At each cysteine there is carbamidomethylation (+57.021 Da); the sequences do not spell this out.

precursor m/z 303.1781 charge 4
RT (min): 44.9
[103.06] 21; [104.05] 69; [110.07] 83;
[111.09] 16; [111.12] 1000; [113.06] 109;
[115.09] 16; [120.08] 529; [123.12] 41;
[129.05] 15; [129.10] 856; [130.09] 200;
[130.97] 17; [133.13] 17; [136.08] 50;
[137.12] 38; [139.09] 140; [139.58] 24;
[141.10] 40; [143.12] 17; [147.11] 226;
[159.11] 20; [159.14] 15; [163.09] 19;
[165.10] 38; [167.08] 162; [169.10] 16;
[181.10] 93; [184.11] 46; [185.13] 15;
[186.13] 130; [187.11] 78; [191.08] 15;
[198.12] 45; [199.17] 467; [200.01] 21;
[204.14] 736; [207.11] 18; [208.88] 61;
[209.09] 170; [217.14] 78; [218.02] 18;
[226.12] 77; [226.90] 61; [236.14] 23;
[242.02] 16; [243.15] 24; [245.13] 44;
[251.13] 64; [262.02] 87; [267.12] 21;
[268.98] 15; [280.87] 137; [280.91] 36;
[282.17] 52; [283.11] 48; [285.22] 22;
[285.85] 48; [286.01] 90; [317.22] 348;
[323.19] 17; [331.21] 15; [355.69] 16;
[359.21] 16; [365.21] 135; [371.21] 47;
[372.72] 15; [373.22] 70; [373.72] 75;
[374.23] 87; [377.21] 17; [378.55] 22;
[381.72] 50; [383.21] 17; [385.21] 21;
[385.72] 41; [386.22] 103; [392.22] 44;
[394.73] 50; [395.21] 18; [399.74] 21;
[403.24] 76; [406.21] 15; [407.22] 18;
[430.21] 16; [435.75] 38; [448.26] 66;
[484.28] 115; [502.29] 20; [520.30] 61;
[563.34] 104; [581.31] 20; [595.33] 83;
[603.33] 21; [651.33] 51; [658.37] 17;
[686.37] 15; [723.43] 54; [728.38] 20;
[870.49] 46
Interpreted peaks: 147.11 = y1; 204.14 = y2; 317.22 = y3; 159.11 = y3²⁺; 448.26 = y4; 595.33 = y5; 723.43 = y6; 870.49 = y7; 435.75 = y7²⁺; 484.28 = y8²⁺; 323.19 = y8³⁺; 243.15 = b2; 381.72 = b6²⁺; 129.10 = y1-H2O; 130.09 = y1-NH3; 186.13 = y2-H2O; 187.11 = y2-NH3; 226.12 = b2-NH3; 372.72 = b6-H2O²⁺; 407.22 = int KFM; 520.30 = int PFKF; 651.33 = int PFKFM; 104.05 = Imm-M; 120.08 = Imm-F
Rank 1: NKPFKFMLGK
P(correct): 99%
Other possibilities: n/a
Molecular formula: C58H92N14O12S; Mass error: +7.7 ppm; Bonds covered: 8 of 9; Measured neutral mass: 1208.683 Da

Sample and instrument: Sample species: Homo sapiens. Protein cleavage by trypsin. Method used for fragmentation: HCD.